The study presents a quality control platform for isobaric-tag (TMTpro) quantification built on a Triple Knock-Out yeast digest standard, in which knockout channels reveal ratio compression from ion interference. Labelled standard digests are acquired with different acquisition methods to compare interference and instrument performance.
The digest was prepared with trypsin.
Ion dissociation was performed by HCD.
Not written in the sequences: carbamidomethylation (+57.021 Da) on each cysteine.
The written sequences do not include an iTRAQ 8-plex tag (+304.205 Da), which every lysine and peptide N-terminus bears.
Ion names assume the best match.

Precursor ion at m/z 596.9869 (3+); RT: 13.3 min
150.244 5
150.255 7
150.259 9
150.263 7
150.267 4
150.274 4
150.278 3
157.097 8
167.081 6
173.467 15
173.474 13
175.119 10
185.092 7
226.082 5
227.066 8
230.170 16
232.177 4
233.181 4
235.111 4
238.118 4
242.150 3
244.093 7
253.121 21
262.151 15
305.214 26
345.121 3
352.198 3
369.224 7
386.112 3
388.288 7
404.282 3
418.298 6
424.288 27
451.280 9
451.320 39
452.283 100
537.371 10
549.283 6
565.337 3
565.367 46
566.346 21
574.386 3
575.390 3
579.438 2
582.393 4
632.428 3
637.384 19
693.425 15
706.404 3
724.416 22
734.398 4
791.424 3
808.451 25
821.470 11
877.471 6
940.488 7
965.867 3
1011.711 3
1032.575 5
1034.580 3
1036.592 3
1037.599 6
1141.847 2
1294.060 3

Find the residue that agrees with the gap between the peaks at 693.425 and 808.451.
Gap 115.026: aspartate (D), residue mass 115.027.

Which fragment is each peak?
y1 +K at 451.320 | y2 +D at 566.346 | y3 +A at 637.384 | y4 +S at 724.416 | y5 +P at 821.470 | b1 +F at 452.283 | b2 +I at 565.367 | b3 +Q at 693.425 | b4 +D at 808.451 | y4-H2O at 706.404 | b4-NH3 at 791.424 | a1 at 424.288 | a2 at 537.371 | internal PS-CO at 157.097 | internal PS-H2O at 167.081 | internal PS at 185.092 | internal IQ at 242.150 | internal QD at 244.093 | internal CPS at 345.121 | intact tag at 305.214

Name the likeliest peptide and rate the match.
1. FIQDCPSADK [very high]